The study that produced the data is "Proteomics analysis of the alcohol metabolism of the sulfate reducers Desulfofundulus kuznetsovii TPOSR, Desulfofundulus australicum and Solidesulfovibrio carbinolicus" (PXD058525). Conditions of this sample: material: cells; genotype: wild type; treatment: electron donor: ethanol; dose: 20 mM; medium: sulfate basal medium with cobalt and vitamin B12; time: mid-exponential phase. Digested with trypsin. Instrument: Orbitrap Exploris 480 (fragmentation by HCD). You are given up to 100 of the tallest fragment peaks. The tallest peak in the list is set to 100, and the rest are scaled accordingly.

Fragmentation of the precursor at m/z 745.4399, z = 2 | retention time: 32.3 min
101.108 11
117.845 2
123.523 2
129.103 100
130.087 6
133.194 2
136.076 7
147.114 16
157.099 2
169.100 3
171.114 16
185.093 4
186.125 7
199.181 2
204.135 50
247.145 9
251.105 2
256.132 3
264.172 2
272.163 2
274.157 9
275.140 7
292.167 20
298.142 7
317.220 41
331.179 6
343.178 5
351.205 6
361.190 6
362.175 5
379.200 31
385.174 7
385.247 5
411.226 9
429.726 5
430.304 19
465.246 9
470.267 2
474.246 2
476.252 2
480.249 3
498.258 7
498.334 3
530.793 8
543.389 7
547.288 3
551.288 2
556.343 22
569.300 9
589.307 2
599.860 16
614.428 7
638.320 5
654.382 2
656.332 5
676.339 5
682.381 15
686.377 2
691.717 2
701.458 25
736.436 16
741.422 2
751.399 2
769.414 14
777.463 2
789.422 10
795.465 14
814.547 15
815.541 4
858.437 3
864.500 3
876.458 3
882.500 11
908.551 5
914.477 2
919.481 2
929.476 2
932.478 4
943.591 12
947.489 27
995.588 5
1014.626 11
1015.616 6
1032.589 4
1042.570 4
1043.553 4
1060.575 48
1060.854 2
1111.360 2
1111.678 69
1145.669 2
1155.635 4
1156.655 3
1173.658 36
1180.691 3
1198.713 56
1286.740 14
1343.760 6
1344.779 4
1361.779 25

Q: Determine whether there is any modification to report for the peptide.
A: No, none to report.

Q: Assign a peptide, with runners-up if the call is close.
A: KYSPAEISAIILGK
Conf.: secure
Close rivals: none

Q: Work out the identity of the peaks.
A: y1-H2O 129.103 | y11 1111.678 | y12 1198.713 | y2 204.135 | b10 1060.575 | y3 317.220 | b11 1173.658 | b3 379.200 | b9 947.489 | y7 701.458 | y13 1361.779 | y11++ 556.343 | b2 292.167 | y4 430.304 | parent-H2O++ 736.436 | LG internal 171.114 | y12++ 599.860 | y1 147.114 | y8 814.547 | b12 1286.740 | y9 943.591 | y10 1014.626 | a1 101.108 | b7 789.422 | b9-H2O++ 465.246 | PAEI internal 411.226 | PAEISA internal 569.300 | b2-H2O 274.157 | b10++ 530.793 | SPAE internal 385.174 | y2-H2O 186.125 | y6 614.428 | PAE internal 298.142 | b2-NH3 275.140 | immonium Y 136.076 | y5 543.389 | PAEIS internal 498.258 | a3 351.205 | b13 1343.760 | b3-H2O 361.190 | y1-NH3 130.087 | b8-H2O++ 429.726 | ISAI internal 385.247 | b3-NH3 362.175 | b6 676.339 | b11-H2O 1155.635 | b10-NH3 1043.553 | SP internal 185.093 | b10-H2O 1042.570 | SPA internal 256.132 | b8-H2O 858.437 | PA internal 169.100 | b5 547.288 | y12-H2O 1180.691 | b8 876.458 | YS internal 251.105 | SP-CO internal 157.099 | b9++ 474.246 | a11 1145.669 | ISA internal 272.163 | b9-H2O 929.476 | a2 264.172 | b4 476.252

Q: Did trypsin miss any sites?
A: Yes, 1; the enzyme did not cut after K1.